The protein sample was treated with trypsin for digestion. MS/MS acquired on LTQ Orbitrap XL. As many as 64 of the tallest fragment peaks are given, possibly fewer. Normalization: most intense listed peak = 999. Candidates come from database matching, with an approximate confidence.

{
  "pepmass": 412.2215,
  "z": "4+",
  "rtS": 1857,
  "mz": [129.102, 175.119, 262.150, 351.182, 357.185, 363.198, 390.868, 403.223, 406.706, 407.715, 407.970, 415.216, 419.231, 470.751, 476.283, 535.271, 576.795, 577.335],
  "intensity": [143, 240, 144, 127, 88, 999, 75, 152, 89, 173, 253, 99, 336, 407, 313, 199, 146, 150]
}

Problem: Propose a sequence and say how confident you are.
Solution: REGRPSEKETLTSR [99%]

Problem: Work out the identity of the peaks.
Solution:
363.20	y3
470.75	b8^2+
476.28	y4
407.97	parent-17^4+
175.12	y1
535.27	b9^2+
407.72	parent-18^4+
577.34	y5
576.80	b10-18^2+
262.15	y2
406.71	b7^2+
357.19	b9^3+
390.87	b10^3+

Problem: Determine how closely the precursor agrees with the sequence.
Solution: Compared with the calculated m/z (412.2209), the error amounts to +1.5 ppm.